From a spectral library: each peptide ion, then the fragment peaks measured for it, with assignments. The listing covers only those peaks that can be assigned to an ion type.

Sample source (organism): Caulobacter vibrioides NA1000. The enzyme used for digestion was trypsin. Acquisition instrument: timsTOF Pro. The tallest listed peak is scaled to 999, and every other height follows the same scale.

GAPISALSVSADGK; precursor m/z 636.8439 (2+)
(319.162 147) "y3"
(390.196 87) "y4"
(459.214 82) "y5-H2O"
(477.225 230) "y5"
(482.296 179) "internal-PISAL"
(497.271 89) "b6"
(572.813 952) "y12(2+)"
(608.332 74) "y13(2+)"
(663.330 597) "y7"
(776.414 328) "y8"
(847.452 323) "y9"
(934.489 999) "y10"
(954.513 73) "b11"
(1047.557 145) "y11"
(1126.604 212) "y12-H2O"
(1144.627 108) "y12"
(1272.670 471) "p"
Assignment confidence: 0.99

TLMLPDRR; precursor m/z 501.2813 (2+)
(215.137 11) "b2"
(313.208 11) "y2-H2O"
(314.193 27) "y2-NH3"
(331.219 104) "y2"
(346.179 69) "b3"
(369.185 28) "internal-PDR"
(450.757 33) "y7(2+)"
(526.270 28) "y4-NH3"
(543.298 145) "y4"
(639.350 86) "y5-NH3"
(671.339 15) "b6"
(770.394 86) "y6-NH3"
(787.425 20) "y6"
(1001.557 999) "p"
Assignment confidence: 0.99